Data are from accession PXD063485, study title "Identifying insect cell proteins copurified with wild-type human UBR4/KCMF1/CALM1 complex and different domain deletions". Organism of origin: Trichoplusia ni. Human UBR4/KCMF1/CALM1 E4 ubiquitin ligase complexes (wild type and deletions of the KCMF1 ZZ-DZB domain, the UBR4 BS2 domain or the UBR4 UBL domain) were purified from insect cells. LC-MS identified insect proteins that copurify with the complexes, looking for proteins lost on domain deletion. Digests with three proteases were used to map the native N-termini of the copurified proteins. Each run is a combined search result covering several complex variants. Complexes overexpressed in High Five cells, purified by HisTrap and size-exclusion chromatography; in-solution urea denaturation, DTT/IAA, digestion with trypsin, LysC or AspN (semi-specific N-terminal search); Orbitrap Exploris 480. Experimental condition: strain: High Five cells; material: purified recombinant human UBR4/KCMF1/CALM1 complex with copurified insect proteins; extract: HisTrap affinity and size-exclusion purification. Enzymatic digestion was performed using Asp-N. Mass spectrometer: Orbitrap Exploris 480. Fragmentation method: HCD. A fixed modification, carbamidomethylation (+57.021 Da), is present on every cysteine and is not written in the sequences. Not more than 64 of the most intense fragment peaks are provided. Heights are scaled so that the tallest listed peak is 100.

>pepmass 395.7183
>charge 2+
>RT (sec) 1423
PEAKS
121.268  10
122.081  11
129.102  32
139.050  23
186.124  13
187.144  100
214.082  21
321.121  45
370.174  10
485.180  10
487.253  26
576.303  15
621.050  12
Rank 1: KGVDSITA (90%)
Molecular formula: C33H59N9O13 | Calculated mass: 789.4232 Da | Precursor error: -1.5 ppm | Intensity explained: 12% | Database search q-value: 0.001 | Protein match: Trafficking protein particle complex subunit 10 (LOC113499227, A0A7E5W447) | Protein positions: 2-9 | Neutral mass: 789.422 Da
Matched peaks:
186.124,b2
487.253,b5